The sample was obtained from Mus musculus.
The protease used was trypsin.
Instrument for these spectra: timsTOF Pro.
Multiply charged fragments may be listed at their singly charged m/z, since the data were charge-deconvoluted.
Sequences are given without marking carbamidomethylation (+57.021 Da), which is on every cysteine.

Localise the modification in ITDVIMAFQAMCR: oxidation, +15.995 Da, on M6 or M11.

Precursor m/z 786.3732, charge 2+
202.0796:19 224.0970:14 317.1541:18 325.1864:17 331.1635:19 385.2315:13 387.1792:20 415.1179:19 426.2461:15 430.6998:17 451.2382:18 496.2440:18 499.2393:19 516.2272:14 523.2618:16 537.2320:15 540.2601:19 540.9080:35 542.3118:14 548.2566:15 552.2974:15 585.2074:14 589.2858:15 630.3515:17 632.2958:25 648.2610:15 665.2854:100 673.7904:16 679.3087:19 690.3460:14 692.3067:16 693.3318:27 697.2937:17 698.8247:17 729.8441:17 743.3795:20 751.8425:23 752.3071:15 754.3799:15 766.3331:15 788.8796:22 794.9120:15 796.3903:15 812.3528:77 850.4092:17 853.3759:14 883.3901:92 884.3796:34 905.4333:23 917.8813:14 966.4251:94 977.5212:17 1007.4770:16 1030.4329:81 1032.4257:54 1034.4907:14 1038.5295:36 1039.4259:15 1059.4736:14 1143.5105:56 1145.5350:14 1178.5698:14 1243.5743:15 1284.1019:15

Position of the modification: M6. Written out: ITDVIM[+15.9949]AFQAMCR. Agreement with y5 at 665.2854, y6 at 812.3528 and y7 at 883.3901 is found for M6 but not for M11.

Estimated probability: 0.99
Fragment matches: 665.2854 [y5], 966.4251 [y8-CH4SO], 883.3901 [y7], 1030.4329 [y8], 812.3528 [y6], 1143.5105 [y9], 679.3087 [y11^2+], 729.8441 [y12^2+], 537.2320 [y4], 648.2610 [y5-NH3], 542.3118 [b5]